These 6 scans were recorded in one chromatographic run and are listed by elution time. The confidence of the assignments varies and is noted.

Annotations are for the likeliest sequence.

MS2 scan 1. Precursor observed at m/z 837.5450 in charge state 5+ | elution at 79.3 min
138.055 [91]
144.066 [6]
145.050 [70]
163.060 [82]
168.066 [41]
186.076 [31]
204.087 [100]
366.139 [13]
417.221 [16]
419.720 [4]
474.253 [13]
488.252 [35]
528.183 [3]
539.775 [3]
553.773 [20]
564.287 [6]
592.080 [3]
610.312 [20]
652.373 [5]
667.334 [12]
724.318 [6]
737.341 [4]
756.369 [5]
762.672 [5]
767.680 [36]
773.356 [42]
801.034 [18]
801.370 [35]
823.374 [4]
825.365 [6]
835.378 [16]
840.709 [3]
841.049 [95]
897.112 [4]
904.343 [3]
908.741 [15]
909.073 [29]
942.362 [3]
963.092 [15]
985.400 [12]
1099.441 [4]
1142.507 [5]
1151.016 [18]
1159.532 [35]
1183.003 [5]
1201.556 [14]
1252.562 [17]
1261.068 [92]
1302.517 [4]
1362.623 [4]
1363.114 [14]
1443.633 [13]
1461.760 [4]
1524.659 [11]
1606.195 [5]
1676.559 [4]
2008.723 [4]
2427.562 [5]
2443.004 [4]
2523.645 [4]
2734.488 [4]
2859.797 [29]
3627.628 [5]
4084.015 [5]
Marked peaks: {"y4+": 417.221, "y5+": 564.287, "y6+": 724.318, "y7+": 825.365, "y8+": 985.400, "y9+": 1099.441, "b3+": 652.373, "b5++": 419.720, "b6++": 488.252, "b7++": 553.773, "b8++": 610.312, "b9++": 667.334, "HexNAc fragment oxonium": 138.055, "HexNAc fragment oxonium": 144.066, "HexNAc-2H2O oxonium": 168.066, "HexNAc-H2O oxonium": 186.076, "HexNAc oxonium": 204.087, "HexHexNAc oxonium": 366.139, "Y0+++": 773.356, "Y1+++": 841.049, "Y2+++": 908.741, "Y0++": 1159.532, "Y1++": 1261.068, "Y2++": 1362.623, "Y3++": 1443.633, "Y4++": 1524.659, "Y2+++ M+1": 909.073, "Y2++ M+1": 1363.114}
Proposed sequence: [+229.1629]-RHEEGHMLN[+1864.6342]C[+57.0215]TC[+57.0215]FGQGR isolated at M+1, probability 0.90
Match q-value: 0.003
Precursor neutral mass: 4182.689 Da (M+1 peak)
Order taken from the database: R1-E3, E4-G5, G14-R17

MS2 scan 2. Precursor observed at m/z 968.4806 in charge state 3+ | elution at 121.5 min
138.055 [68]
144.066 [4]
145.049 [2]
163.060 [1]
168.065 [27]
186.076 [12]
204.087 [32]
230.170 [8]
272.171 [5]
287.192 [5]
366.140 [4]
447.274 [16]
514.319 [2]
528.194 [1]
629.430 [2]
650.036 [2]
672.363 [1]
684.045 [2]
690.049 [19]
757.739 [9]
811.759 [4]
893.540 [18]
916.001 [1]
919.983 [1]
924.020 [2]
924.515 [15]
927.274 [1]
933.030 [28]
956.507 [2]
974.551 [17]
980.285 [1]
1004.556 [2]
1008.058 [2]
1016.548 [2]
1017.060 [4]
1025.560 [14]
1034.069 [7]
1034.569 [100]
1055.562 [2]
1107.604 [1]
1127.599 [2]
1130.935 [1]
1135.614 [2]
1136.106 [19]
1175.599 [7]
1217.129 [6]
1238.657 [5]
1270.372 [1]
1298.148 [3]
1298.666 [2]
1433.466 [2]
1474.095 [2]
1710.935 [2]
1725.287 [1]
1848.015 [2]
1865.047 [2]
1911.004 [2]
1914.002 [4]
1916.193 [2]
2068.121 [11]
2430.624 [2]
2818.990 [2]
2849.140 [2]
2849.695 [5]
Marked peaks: {"y2+": 272.171, "y3+": 629.430, "y5+": 893.540, "y5++": 447.274, "y8+": 1238.657, "b1+": 287.192, "b3+": 514.319, "b8-H2O+": 1055.562, "HexNAc fragment oxonium": 138.055, "HexNAc fragment oxonium": 144.066, "HexNAc-2H2O oxonium": 168.065, "HexNAc-H2O oxonium": 186.076, "HexNAc oxonium": 204.087, "HexHexNAc oxonium": 366.140, "Hex2HexNAc oxonium": 528.194, "Y1+++": 690.049, "Y2+++": 757.739, "Y3+++": 811.759, "Y0++": 933.030, "Y1++": 1034.569, "Y1+Fuc++": 1107.604, "Y2++": 1136.106, "Y3++": 1217.129, "Y0+": 1865.047, "Y1+": 2068.121, "intact tag": 230.170}
Proposed sequence: [+229.1629]-GLN[+1038.3751]LTEDTYK[+229.1629]PR, probability 0.90
Mass error: -0.4 ppm
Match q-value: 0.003
Precursor neutral mass: 2902.420 Da
Order taken from the database: L2-N3, T5-D7, T8-Y9, P11-R12

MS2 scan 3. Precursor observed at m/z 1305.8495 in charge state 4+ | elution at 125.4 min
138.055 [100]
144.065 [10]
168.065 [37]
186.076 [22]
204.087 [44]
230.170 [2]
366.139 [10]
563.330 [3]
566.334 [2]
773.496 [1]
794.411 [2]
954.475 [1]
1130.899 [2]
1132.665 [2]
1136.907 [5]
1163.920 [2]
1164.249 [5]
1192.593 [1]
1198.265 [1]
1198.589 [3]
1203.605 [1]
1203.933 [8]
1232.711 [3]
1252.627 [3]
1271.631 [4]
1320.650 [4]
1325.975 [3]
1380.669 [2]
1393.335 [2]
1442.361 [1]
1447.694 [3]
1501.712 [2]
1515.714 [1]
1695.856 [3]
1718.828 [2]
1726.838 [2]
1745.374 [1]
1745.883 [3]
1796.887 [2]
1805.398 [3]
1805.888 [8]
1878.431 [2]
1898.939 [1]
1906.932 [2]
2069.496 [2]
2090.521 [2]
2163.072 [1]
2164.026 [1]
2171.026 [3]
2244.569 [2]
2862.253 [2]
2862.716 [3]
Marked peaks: none made
Proposed sequence: no confident match
Precursor neutral mass: 5219.369 Da

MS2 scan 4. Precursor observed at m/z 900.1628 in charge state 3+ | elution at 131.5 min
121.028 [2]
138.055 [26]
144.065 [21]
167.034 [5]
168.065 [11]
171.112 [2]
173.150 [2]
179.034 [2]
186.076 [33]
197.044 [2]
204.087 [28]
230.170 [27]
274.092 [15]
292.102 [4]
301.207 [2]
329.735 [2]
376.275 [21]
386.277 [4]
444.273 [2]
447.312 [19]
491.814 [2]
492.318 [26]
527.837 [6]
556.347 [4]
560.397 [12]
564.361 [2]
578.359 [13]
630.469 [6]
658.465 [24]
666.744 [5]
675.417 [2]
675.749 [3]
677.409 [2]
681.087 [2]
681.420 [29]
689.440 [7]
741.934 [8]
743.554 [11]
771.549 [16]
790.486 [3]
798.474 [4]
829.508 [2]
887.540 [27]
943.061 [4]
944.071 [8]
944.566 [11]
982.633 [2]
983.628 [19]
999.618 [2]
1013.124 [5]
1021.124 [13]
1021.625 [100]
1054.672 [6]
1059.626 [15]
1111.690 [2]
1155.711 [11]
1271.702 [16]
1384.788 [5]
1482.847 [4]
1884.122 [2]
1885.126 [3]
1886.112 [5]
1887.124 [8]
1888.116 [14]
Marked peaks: {"y1+": 376.275, "y2+": 447.312, "y3+": 560.397, "y4+": 689.440, "y5+": 790.486, "y6+": 887.540, "y6++": 444.273, "y8+": 1059.626, "y10+": 1271.702, "y11+": 1384.788, "b1+": 301.207, "b2+": 658.465, "b2++": 329.735, "b3+": 771.549, "b3++": 386.277, "b5+": 983.628, "b5++": 492.318, "b6+": 1054.672, "b6++": 527.837, "b7+": 1155.711, "b7++": 578.359, "b9++": 677.409, "b10+": 1482.847, "b10++": 741.934, "b11++": 798.474, "a2+": 630.469, "a3+": 743.554, "HexNAc fragment oxonium": 138.055, "HexNAc fragment oxonium": 144.065, "HexNAc-2H2O oxonium": 168.065, "HexNAc-H2O oxonium": 186.076, "HexNAc oxonium": 204.087, "NeuAc-H2O oxonium": 274.092, "NeuAc oxonium": 292.102, "Y0+++": 681.420, "Y0++": 1021.625, "intact tag": 230.170}
Proposed sequence: [+229.1629]-AK[+229.1629]LPDATPTELAK[+229.1629] with O-linked sugar of composition HexNAc1Hex1NeuAc1 (+656.228 Da); the site is not settled, probability 0.90
Precursor neutral mass: 2697.467 Da

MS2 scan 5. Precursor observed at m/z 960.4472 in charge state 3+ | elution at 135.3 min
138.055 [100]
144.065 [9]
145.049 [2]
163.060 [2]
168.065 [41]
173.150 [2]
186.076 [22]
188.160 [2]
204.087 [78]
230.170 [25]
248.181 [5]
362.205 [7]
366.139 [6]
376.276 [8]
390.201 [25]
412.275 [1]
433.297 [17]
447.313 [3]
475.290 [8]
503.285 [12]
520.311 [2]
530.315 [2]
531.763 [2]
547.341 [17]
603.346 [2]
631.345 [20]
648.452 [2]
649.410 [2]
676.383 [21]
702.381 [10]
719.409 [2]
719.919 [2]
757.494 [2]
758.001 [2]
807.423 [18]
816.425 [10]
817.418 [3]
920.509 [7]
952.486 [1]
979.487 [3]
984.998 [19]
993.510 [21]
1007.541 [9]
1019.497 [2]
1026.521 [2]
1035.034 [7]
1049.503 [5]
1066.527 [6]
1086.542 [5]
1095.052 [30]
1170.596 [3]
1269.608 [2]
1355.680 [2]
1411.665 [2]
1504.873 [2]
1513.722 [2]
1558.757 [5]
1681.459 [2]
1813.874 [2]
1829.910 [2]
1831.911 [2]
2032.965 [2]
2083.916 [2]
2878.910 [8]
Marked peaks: {"y1+": 376.276, "y2+": 433.297, "y3+": 547.341, "y4+": 676.383, "y5+": 807.423, "y6+": 920.509, "y7+": 1007.541, "y8+": 1170.596, "y10+": 1355.680, "b1+": 390.201, "b2+": 503.285, "b3+": 631.345, "b4+": 702.381, "b5+": 816.425, "b6+": 979.487, "b7+": 1066.527, "y3-NH3+": 530.315, "a1+": 362.205, "a2+": 475.290, "a3+": 603.346, "HexNAc fragment oxonium": 138.055, "HexNAc fragment oxonium": 144.065, "HexNAc-2H2O oxonium": 168.065, "HexNAc-H2O oxonium": 186.076, "HexNAc oxonium": 204.087, "HexHexNAc oxonium": 366.139, "Y0++": 993.510, "Y1++": 1095.052, "intact tag": 230.170}
Proposed sequence: [+229.1629]-C[+57.0215]IQAN[+892.3172]YSLMENGK[+229.1629] isolated at M+1, probability 0.90
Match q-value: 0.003
Precursor neutral mass: 2878.320 Da (M+1 peak)
Order taken from the database: none

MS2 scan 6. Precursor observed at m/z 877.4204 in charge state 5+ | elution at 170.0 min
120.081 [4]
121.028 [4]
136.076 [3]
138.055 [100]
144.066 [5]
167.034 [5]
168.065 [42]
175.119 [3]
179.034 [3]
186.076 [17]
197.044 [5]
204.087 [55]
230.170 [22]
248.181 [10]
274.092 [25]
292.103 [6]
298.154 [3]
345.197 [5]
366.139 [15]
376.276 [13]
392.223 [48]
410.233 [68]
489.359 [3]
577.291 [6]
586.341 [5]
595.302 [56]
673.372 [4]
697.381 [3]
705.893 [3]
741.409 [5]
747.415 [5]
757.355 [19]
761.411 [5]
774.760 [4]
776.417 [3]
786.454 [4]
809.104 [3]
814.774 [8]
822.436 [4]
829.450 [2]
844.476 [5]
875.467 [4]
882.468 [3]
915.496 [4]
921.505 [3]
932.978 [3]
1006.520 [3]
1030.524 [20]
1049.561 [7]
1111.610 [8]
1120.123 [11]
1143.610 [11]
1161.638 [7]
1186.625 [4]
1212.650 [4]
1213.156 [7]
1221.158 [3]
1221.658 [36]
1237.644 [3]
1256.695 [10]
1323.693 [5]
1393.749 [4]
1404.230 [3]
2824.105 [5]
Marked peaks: {"y1+": 376.276, "b1+": 345.197, "b3+": 586.341, "b4+": 673.372, "b5+": 786.454, "b6+": 915.496, "b7+": 1030.524, "b8+": 1143.610, "b9+": 1256.695, "b10+": 1393.749, "b10++": 697.381, "b11++": 761.411, "b13++": 875.467, "HexNAc fragment oxonium": 138.055, "HexNAc fragment oxonium": 144.066, "HexNAc-2H2O oxonium": 168.065, "HexNAc-H2O oxonium": 186.076, "HexNAc oxonium": 204.087, "HexHexNAc oxonium": 366.139, "Y1+++": 814.774, "Y0++": 1120.123, "Y1++": 1221.658, "Y3++": 1404.230, "intact tag": 230.170}
Proposed sequence: [+229.1629]-DLQSLEDILHQVENK[+229.1629] with an N-glycan of about 2143 Da, composition not settled, taking the precursor as the M+1 isotope peak, probability 0.90
Precursor neutral mass: 4382.066 Da

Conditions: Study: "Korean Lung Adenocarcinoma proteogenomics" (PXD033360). The specimen is from Homo sapiens. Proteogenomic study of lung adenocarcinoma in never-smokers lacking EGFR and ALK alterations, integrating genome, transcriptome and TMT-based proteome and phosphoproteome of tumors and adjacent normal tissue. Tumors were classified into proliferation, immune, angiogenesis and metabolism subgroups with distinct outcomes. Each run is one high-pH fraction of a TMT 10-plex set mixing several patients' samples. Experimental condition: material: lung tissue; clinical group: never-smoker lung adenocarcinoma without EGFR or ALK alteration; extract: tryptic peptides, high-pH reversed-phase fraction, global proteome; fraction: 19. Enzyme: trypsin. Precursors were fragmented using HCD; instrument: Q Exactive.